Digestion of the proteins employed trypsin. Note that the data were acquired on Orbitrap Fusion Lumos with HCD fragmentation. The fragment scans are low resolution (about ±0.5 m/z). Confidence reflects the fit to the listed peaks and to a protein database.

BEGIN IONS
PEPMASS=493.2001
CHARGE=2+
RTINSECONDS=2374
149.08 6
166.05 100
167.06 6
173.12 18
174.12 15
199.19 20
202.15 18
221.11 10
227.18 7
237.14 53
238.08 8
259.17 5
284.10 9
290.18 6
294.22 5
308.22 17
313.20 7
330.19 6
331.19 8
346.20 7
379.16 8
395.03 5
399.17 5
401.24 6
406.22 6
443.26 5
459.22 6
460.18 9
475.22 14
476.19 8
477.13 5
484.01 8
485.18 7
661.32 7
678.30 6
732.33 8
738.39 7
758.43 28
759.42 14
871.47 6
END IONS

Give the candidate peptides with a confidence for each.
NSEEFAAAM(+15.99)
Reliability: 0.99
Other candidates: nothing close

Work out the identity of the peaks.
ion	m/z
y1-NH3	149.08
y1	166.05
b2	202.15
y2	237.14
y3-H2O	290.18
y3	308.22
b3-H2O	313.20
b3	331.19
y4	379.16
b4-NH3	443.26
b4	460.18
parent-H2O^2	484.01
b6-NH3	661.32
b6	678.30
b7-NH3	732.33
y8	871.47

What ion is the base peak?
m/z 166.05 is labelled y1, which refers to the last residue (M), charge 1+.